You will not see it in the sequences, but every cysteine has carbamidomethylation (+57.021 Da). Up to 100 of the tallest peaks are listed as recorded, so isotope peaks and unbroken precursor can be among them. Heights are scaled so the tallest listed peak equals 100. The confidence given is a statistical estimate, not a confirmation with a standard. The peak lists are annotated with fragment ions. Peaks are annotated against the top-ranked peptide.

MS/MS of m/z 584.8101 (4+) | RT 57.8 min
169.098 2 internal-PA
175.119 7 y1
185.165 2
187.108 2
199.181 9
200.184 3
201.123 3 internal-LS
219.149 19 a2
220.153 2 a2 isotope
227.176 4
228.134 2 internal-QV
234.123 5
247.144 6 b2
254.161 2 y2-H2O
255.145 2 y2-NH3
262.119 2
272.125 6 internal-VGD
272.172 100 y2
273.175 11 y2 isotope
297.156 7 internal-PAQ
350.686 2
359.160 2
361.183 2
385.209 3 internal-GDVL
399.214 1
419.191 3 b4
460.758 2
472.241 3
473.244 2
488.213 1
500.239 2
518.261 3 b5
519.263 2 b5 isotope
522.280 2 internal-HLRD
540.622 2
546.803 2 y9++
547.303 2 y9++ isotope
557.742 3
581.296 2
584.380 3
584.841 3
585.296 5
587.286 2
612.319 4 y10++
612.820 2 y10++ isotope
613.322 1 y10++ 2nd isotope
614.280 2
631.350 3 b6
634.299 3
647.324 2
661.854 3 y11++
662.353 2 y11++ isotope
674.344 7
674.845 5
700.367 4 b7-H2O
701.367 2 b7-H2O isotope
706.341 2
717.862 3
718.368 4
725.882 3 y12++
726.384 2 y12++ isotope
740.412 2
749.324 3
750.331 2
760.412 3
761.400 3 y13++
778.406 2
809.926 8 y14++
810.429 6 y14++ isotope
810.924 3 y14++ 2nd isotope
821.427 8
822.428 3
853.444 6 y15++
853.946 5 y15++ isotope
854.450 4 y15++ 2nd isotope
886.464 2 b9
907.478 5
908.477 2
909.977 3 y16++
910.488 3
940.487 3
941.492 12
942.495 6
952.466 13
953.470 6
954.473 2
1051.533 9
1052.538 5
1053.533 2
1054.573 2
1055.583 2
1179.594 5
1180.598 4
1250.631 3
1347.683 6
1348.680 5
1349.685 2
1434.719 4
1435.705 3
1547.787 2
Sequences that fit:
  FVGDVLSPAQVMGIEHLRDPR	99%
Modified residues: none
Formula: C103H166N30O30S
Calculated mass: 2335.2107 Da
Precursor mass error: +0.3 ppm
Protein's organism: Psylliodes chrysocephalus
Observed mass: 2335.211 Da

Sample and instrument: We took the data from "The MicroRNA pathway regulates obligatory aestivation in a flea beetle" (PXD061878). The sample was sourced from Psylliodes chrysocephalus. Experimental condition: material: whole body, adult females (pool of 4). The protein sample was treated with trypsin for digestion. Instrument used: Q Exactive. Fragmentation used: HCD.